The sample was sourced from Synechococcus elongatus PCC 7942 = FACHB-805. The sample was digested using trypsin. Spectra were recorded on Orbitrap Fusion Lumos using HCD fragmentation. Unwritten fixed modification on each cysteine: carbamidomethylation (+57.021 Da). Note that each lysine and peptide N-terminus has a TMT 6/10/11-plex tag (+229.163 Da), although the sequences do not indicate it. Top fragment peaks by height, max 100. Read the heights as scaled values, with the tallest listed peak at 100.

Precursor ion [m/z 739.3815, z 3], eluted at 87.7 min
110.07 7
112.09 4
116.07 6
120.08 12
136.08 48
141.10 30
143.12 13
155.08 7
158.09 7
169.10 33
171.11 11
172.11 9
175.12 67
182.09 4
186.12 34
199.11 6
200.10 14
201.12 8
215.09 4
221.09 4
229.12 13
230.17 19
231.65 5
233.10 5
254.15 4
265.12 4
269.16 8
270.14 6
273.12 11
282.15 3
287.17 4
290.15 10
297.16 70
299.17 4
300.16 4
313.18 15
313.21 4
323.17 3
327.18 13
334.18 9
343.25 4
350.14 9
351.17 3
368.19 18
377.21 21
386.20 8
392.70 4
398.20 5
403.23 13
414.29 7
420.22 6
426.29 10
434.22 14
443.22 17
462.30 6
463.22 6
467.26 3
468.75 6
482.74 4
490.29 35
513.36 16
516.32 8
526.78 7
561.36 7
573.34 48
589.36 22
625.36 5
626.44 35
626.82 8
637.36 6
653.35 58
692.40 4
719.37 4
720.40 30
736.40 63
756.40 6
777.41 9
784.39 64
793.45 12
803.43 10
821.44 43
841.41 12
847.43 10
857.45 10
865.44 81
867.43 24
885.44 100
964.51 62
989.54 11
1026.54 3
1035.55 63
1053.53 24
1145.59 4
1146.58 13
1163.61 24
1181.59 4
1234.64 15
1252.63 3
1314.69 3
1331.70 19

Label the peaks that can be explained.
175.12 = y(1); 290.15 = y(2); 403.23 = y(3); 516.32 = y(4); 573.34 = y(5); 287.17 = y(5)++; 736.40 = y(6); 865.44 = y(7); 964.51 = y(8); 1035.55 = y(9); 1163.61 = y(10); 1234.64 = y(11); 1331.70 = y(12); 377.21 = b(1); 490.29 = b(2); 653.35 = b(3); 784.39 = b(4); 885.44 = b(5); 1053.53 = b(7); 1181.59 = b(8); 1252.63 = b(9); 158.09 = y(1)-NH3; 273.12 = y(2)-NH3; 386.20 = y(3)-NH3; 719.37 = y(6)-NH3; 847.43 = y(7)-H2O; 1145.59 = y(10)-H2O; 1146.58 = y(10)-NH3; 426.29 = b(2)-CH4SO; 589.36 = b(3)-CH4SO; 720.40 = b(4)-CH4SO; 821.44 = b(5)-CH4SO; 867.43 = b(5)-H2O; 989.54 = b(7)-CH4SO; 462.30 = a(2); 625.36 = a(3); 756.40 = a(4); 857.45 = a(5); 141.10 = internal PA-CO; 143.12 = internal AV-CO; 169.10 = internal PA; 171.11 = internal AV; 172.11 = internal AQ-CO; 199.11 = internal TP; 200.10 = internal AQ; 201.12 = internal VE-CO; 215.09 = internal MT-H2O; 221.09 = internal YG; 229.12 = internal VE; 233.10 = internal MT; 270.14 = internal TPA; 282.15 = internal AVE-H2O; 297.16 = internal PAQ; 299.17 = internal QAV; 300.16 = internal AVE; 334.18 = internal YGL; 350.14 = internal EYG; 368.19 = internal PAQA; 398.20 = internal TPAQ; 463.22 = internal AVEY; 467.26 = internal PAQAV; 112.09 = immonium R-NH3; 136.08 = immonium Y; 230.17 = whole tag

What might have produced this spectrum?
M[Oxidation]LYMTPAQAVEYGLIDR
Confidence in the match: 0.99

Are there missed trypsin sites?
Zero.

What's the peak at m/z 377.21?
The peak at m/z 377.21 is assigned to b(1), which represents the first residue (M), charge 1+.

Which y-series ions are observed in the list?
y1, y2, y3, y4, y5, y6, y7, y8, y9, y10, y11 and y12.